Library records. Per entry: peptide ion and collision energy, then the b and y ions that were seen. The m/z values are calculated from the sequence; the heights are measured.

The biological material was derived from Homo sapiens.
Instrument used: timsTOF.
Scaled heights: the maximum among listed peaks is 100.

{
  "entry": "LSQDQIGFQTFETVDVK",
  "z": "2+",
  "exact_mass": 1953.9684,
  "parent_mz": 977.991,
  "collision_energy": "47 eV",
  "mz": [201.123,329.182,561.324,572.267,685.352,837.435,889.441,1213.610,1270.631],
  "h": [61,94,100,72,68,45,61,24,88],
  "ann": ["b2","b3","y5","b5","b6","y7","b8","y10","y11"]
}

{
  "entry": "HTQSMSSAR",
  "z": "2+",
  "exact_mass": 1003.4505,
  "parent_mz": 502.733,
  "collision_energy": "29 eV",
  "mz": [420.220,551.261,638.293,766.351,830.346,867.399],
  "h": [100,82,7,37,54,70],
  "ann": ["y4","y5","y6","y7","b8","y8"]
}

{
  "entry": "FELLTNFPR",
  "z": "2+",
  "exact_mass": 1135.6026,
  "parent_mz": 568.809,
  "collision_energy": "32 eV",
  "mz": [272.172,277.118,390.202,419.240,533.283,604.334,634.331,718.377,747.415,860.499,989.541],
  "h": [48,40,36,30,69,28,81,40,33,100,24],
  "ann": ["y2","b2","b3","y3","y4","b5","y5","b6","y6","y7","y8"]
}

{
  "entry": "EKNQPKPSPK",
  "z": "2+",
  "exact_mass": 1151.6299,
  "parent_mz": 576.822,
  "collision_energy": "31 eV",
  "mz": [372.188,428.250,500.246,556.345,653.398,725.394,822.447,895.500,909.479],
  "h": [35,75,37,23,100,28,12,26,60],
  "ann": ["b3","y4","b4","y5","y6","b6","b7","y8","b8"]
}

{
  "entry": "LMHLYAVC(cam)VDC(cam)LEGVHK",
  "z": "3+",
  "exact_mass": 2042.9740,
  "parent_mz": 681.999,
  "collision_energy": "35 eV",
  "mz": [440.262,495.275,658.338,682.388,729.375,828.444,842.419,957.446,965.952,1056.514],
  "h": [79,50,63,100,83,65,48,65,57,62],
  "ann": ["y4","b4","b5","y6","b6","b7","y7","y8","y16^2","y9"]
}

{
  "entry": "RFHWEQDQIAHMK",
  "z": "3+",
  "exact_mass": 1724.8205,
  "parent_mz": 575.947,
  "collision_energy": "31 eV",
  "mz": [304.177,378.682,415.212,441.236,442.712,485.742,486.249,500.225,564.255,599.333,620.797,724.845,727.392,756.358,842.419,970.477,999.443],
  "h": [54,55,84,90,93,18,49,68,60,69,39,45,60,100,18,72,50],
  "ann": ["b2","b5^2","y3","b3","b6^2","y8^2","y4","b7^2","b8^2","y5","b9^2","b11^2","y6","b5","y7","y8","b7"]
}

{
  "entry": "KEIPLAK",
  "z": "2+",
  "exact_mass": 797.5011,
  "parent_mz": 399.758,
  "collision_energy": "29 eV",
  "mz": [218.150,371.229,428.287,468.282,541.371,652.403,670.413],
  "h": [88,65,100,19,11,27,12],
  "ann": ["y2","b3","y4","b4","y5","b6","y6"]
}

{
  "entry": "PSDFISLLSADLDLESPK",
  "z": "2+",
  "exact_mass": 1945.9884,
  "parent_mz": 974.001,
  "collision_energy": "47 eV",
  "mz": [447.187,573.324,916.462,1074.531,1387.731],
  "h": [78,45,100,52,86],
  "ann": ["b4","y5","y8","y10","y13"]
}

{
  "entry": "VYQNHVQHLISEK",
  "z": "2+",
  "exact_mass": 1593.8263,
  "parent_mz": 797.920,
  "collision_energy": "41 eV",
  "mz": [363.187,476.271,505.241,589.356,642.299,726.414,741.368,854.473,869.426,953.541,1006.485,1119.569,1232.653],
  "h": [87,72,69,49,25,100,72,62,50,81,27,9,10],
  "ann": ["y3","y4","b4","y5","b5","y6","b6","y7","b7","y8","b8","b9","b10"]
}

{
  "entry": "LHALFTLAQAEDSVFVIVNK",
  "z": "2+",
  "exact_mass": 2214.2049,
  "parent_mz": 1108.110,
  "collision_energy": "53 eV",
  "mz": [322.187,360.224,435.271,473.308,582.340,683.388,796.472,818.513,867.509,1066.604,1419.748],
  "h": [22,98,80,100,59,45,17,66,69,37,24],
  "ann": ["b3","y3","b4","y4","b5","b6","b7","y7","b8","b10","y13"]
}

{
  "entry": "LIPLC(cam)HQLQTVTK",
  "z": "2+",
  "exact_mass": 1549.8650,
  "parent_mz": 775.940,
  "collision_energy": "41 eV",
  "mz": [448.277,576.335,597.343,1114.567,1227.651,1324.704],
  "h": [100,24,27,37,27,8],
  "ann": ["y4","y5","b5","y9","y10","y11"]
}

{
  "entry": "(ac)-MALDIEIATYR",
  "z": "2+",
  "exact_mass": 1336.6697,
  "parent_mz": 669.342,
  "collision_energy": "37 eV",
  "mz": [245.095,338.182,358.180,439.230,473.206,510.267,586.291,623.351,715.333,752.394,865.478,980.505,1093.589,1164.626],
  "h": [27,23,31,45,75,46,24,47,17,100,22,55,43,18],
  "ann": ["b2","y2","b3","y3","b4","y4","b5","y5","b6","y6","y7","y8","y9","y10"]
}

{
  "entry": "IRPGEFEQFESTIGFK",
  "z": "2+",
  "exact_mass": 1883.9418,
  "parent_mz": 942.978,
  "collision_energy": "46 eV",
  "mz": [464.287,553.309,565.334,652.366,700.378,781.409,829.420,957.479,1104.547,1233.590,1332.647],
  "h": [85,50,21,68,100,24,42,26,46,26,32],
  "ann": ["y4","b5","y5","y6","b6","y7","b7","b8","b9","b10","y11"]
}